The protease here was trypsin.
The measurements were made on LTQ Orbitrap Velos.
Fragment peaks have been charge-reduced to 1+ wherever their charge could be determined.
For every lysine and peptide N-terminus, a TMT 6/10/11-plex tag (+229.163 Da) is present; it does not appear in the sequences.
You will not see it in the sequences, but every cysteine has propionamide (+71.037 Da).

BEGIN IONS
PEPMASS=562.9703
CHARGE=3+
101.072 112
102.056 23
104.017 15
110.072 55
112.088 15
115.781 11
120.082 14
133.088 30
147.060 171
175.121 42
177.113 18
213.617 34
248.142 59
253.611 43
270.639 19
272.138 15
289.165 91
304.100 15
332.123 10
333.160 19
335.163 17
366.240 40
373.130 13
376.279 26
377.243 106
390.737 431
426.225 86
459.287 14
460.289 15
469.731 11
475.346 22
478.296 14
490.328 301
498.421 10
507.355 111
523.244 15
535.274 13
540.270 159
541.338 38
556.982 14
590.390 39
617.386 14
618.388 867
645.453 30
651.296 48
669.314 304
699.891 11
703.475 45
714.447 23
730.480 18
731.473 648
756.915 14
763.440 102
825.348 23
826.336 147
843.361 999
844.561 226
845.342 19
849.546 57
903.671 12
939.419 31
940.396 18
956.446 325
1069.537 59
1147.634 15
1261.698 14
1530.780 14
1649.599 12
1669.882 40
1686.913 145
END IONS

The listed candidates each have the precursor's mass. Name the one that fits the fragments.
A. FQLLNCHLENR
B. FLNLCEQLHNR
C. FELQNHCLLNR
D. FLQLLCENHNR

D, that is, FLQLLCENHNR.

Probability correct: 0.99
Assigned peaks: y1 (175.12); y2 (289.17); y3 (426.23); y3(2+) (213.62); y4 (540.27); y4(2+) (270.64); y5 (669.31); y5(2+) (335.16); y6 (843.36); y7 (956.45); y8 (1069.54); y8(2+) (535.27); b1 (377.24); b2 (490.33); b3 (618.39); b4 (731.47); b5 (844.56); b8 (1261.70); y2-17 (272.14); y4-17 (523.24); y5-18 (651.30); y6-18 (825.35); y6-17 (826.34); y7-17 (939.42); b4-17 (714.45); a3 (590.39); a4 (703.48); precursor (1686.91); internal CE (304.10); immonium Q (101.07); immonium E (102.06); immonium H (110.07); immonium R-17 (112.09); immonium F (120.08)